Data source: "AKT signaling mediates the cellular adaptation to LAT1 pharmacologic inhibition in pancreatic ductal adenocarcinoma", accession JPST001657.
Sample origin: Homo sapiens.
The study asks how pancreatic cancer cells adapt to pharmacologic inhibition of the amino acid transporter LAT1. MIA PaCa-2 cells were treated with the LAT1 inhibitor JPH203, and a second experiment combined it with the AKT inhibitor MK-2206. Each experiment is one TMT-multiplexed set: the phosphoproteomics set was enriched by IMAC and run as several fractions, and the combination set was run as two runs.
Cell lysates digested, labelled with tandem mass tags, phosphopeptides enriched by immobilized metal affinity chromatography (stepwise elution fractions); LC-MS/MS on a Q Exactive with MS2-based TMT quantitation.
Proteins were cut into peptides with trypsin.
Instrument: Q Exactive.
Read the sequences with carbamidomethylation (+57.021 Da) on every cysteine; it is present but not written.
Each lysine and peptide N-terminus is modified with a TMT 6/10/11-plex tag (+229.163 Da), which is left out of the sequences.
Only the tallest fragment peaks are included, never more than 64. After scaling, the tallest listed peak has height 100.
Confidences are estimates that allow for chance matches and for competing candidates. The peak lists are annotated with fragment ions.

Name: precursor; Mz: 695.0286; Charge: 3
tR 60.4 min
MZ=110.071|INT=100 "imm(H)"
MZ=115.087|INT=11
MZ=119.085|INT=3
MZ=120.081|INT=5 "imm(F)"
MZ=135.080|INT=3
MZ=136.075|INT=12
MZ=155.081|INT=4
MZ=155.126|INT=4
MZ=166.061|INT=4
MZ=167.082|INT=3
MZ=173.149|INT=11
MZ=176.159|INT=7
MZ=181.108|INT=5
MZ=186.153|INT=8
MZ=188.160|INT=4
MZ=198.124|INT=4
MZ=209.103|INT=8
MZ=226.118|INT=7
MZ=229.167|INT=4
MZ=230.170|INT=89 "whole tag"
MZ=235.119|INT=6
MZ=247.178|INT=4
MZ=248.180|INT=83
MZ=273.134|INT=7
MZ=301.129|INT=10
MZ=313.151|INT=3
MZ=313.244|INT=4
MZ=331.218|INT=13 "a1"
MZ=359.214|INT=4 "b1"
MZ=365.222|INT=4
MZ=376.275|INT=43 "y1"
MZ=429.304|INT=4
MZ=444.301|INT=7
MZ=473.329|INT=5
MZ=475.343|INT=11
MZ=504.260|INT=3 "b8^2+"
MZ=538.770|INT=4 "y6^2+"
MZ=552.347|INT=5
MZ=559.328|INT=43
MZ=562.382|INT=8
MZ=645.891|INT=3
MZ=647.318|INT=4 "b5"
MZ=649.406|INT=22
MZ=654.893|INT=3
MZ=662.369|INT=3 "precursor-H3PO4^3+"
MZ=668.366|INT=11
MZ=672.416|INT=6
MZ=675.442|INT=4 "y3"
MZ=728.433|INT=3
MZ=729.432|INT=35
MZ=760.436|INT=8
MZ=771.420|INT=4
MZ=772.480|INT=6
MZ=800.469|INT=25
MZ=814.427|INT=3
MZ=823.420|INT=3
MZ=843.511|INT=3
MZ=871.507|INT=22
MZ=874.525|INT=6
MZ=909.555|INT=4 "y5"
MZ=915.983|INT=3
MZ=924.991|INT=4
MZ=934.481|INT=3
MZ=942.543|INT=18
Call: ESGGSGFRS[+79.9663]PHLWK
P(correct): 80%
Observed mass: 2082.064 Da